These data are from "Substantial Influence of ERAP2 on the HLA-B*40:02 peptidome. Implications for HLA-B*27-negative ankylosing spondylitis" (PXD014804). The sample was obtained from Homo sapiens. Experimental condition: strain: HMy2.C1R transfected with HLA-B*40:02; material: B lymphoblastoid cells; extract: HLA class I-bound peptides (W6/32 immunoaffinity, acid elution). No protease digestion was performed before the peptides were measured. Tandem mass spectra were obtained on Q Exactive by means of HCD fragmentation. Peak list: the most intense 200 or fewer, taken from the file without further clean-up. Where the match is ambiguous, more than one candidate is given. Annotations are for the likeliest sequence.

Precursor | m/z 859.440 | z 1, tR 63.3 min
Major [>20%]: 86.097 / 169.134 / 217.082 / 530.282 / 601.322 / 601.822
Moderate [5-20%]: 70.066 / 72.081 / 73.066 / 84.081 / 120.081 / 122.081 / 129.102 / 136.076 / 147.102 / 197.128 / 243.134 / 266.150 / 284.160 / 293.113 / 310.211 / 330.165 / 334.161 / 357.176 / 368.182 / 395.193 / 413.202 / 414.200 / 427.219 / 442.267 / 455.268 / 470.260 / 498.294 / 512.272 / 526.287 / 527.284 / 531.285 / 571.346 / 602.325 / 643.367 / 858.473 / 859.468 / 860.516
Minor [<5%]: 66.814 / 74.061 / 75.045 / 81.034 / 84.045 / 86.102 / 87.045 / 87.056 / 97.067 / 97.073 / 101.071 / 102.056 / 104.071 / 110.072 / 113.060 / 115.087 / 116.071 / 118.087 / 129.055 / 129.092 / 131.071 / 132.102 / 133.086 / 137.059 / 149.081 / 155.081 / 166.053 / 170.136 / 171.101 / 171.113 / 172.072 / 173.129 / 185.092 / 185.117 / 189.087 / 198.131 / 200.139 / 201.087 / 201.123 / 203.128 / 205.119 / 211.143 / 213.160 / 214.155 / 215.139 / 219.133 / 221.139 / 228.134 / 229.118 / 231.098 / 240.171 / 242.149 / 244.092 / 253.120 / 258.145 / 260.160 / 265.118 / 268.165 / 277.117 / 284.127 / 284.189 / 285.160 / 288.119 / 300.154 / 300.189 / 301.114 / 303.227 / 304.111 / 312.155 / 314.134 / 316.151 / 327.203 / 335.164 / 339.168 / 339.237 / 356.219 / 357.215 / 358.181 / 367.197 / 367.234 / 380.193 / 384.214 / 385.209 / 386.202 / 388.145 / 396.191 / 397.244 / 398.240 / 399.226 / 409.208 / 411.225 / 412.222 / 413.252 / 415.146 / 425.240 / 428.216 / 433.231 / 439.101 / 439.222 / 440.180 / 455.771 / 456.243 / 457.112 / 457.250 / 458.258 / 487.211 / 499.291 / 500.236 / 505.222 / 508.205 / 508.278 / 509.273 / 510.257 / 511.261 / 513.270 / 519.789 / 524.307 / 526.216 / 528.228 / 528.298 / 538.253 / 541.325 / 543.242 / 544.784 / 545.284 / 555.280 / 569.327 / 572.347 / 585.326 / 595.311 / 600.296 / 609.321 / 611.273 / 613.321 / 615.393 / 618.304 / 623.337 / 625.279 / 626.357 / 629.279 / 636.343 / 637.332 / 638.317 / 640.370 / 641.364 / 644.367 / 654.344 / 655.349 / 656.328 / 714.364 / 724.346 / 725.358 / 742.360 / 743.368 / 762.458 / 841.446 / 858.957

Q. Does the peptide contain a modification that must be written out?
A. Modifications to report: none.

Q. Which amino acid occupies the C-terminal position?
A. Valine, symbol V.

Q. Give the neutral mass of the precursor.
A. M = (m/z − 1.00728) × 1 = 858.433 Da.

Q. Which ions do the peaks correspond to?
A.
118.087 y1
334.161 y3
433.231 y4
530.282 y5
643.367 y6
217.082 b2
330.165 b3
427.219 b4
526.287 b5
613.321 b6
742.360 b7
229.118 y2-H2O
316.151 y3-H2O
512.272 y5-H2O
409.208 b4-H2O
508.278 b5-H2O
595.311 b6-H2O
724.346 b7-H2O
189.087 a2
399.226 a4
498.294 a5
585.326 a6
714.364 a7
266.150 PVS-H2O internal
284.160 PVS internal
310.211 LPV internal
397.244 LPVS internal
413.202 PVSE internal
70.066 Imm-P
72.081 Imm-V
84.045 Imm-E-H2O
86.097 Imm-L/I
102.056 Imm-E
335.164 y3 iso1
513.270 y5-H2O iso1
531.285 y5 iso1
644.367 y6 iso1
743.368 b7 iso1

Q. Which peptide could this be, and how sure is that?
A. SELPVSEV
Confidence: near certain, 99%

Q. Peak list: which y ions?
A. y1, y3, y4, y5 and y6.